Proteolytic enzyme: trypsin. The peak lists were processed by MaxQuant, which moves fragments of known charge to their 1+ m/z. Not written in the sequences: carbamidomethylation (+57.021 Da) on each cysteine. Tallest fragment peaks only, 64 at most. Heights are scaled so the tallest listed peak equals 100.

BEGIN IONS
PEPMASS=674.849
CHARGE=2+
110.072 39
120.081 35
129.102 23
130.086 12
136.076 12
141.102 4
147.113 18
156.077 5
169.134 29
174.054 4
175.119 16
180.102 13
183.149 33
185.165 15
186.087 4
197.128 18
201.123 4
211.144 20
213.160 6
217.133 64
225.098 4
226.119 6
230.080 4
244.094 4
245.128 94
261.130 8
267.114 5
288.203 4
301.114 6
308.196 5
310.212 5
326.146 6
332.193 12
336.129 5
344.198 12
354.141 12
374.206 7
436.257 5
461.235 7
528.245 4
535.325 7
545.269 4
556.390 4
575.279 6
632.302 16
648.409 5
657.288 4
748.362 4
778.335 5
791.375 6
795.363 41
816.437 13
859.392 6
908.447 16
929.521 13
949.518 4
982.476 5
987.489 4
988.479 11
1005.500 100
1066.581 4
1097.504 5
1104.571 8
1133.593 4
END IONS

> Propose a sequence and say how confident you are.
FPVPLYGNEGQK
Reliability: high

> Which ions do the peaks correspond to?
{"y(9)": 1005.500, "b(2)": 245.128, "a(2)": 217.133, "y(7)": 795.363, "Imm-F": 120.081, "internal PL-CO": 183.149, "internal PV-CO": 169.134, "y(1)-H2O": 129.102, "internal PL": 211.144, "y(1)": 147.113, "internal PV": 197.128, "y(6)": 632.302, "y(8)": 908.447, "b(3)": 344.198, "Imm-Y": 136.076, "y(3)": 332.193, "y(1)-NH3": 130.086, "y(9)-NH3": 988.479, "y(10)": 1104.571, "y(4)": 461.235, "internal PLY": 374.206, "internal GNE": 301.114, "y(5)": 575.279, "internal VPL": 310.212, "y(7)-NH3": 778.335, "y(9)-H2O": 987.489, "internal GQ": 186.087, "internal PLYGN": 545.269, "internal NE": 244.094}

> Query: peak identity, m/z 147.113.
The peak at m/z 147.113 is y(1): the last residue (K), charge 1+.

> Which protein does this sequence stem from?
Protein rogdi isoform X1 (LOC118267105, A0A2H1WZK2, Spodoptera frugiperda), residues 42 to 53 (shared; other genes: 1).

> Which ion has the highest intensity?
m/z: 1005.500 | Ion: y(9) | Description: the last 9 residues (PLYGNEGQK), charge 1+

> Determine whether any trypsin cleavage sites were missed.
Zero missed sites.